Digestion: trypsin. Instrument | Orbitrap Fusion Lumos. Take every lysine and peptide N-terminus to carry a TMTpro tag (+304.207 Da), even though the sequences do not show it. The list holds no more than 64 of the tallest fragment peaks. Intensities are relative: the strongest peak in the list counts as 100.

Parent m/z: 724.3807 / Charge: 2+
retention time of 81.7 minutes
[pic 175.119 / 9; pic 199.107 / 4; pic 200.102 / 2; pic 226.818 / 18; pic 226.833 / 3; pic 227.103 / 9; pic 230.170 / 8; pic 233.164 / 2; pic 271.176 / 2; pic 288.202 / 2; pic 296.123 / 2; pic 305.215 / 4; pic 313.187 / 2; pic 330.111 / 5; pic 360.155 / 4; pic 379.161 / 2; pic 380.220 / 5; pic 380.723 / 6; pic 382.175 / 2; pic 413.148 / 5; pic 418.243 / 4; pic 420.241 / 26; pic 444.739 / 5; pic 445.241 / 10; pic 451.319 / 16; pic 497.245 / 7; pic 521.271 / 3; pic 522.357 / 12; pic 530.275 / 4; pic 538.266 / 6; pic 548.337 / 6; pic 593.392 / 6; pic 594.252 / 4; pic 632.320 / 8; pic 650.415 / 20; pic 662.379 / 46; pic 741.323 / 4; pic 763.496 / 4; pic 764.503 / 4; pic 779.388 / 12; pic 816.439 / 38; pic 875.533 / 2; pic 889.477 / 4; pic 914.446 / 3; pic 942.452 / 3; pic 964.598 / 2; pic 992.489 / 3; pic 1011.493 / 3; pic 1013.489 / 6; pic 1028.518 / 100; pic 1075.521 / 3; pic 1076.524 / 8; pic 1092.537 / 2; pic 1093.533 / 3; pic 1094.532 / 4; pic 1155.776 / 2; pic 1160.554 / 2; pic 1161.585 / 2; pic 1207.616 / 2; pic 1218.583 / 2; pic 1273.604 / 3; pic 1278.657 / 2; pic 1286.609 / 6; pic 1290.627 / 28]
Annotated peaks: 175.12 is y1+ +R, 288.20 is y2+ +I, 816.44 is y6+, 1028.52 is y8+ +PD, 420.24 is b1+ +D, 632.32 is b3+ +PD, 779.39 is b4+ +F, 942.45 is b5+ +Y, 1013.49 is b6+ +A, 1160.55 is b7+ +F, 271.18 is y2-NH3+, 418.24 is y3-NH3+, 914.45 is y7-NH3+, 1011.49 is y8-NH3+, 360.16 is int(PDF), 382.18 is int(FYA), 594.25 is int(PDFYA), 741.32 is int(PDFYAF), 305.22 is whole tag
Candidate sequences:
1. DPDFYAFIR (very high)
Modifications: only the fixed ones | Chemical formula: C63[13C]7H99N13[15N]2O18 | Monoisotopic mass: 1446.7468 Da | Mass error: +0.0 ppm | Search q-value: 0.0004